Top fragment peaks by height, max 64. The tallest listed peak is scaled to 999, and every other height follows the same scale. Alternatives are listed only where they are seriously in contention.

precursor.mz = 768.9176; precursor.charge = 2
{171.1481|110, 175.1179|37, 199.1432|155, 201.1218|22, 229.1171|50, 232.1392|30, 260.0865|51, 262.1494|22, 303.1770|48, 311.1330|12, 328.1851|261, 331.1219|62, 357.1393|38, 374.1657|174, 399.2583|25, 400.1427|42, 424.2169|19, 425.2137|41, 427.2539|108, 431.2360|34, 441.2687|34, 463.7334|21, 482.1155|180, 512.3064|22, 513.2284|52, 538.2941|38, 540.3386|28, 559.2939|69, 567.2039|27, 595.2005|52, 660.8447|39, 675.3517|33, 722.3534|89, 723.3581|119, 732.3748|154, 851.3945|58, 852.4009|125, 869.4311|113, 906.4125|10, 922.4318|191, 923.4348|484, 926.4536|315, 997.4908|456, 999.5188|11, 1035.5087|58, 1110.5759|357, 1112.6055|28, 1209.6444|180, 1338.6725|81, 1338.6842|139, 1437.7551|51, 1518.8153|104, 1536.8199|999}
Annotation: 1536.8199: prec | 997.4908: y9 | 1110.5759: y10 | 926.4536: y8 | 328.1851: b3 | 1209.6444: y11 | 199.1432: b2 | 732.3748: y6 | 1338.6842: y12 | 852.4009: y7-NH3 | 869.4311: y7 | 171.1481: a2 | 427.2539: b4 | 1437.7551: y13 | 229.1171: internal-VE | 425.2137: y3 | 660.8447: y12-H2O^2 | 538.2941: y4 | 175.1179: y1 | 441.2687: internal-VEVL | 675.3517: y5 | 540.3386: b5 | 1112.6055: b11 | 399.2583: a4 | 262.1494: y2 | 201.1218: internal-VE-CO | 463.7334: y8^2 | 999.5188: b10
Peptide call: VVEVLAGHGHLYSR - firm, 99%
Elemental formula: C69H109N21O19 | Error: -0.1 ppm | Intensity explained: 65% | Bonds covered: 13 of 13 | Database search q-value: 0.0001 | Source protein: Fatty acid synthase (FASN, P49327) | Residues: 1242-1255 | Protein's organism: Homo sapiens | Stretches of unproven order: none

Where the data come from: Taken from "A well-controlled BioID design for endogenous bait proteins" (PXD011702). Organism: Homo sapiens. Recorded for this sample: strain: HCT116; material: cells; treatment: doxorubicin and biotin; dose: doxorubicin 1 µM; biotin 50 µM; time: 24 h; medium: McCoy's 5A with dialyzed FBS; extract: streptavidin enrichment of biotinylated proteins. Protein digestion was performed with trypsin. Instrument: Q Exactive. The peak lists were processed by MaxQuant, which moves fragments of known charge to their 1+ m/z.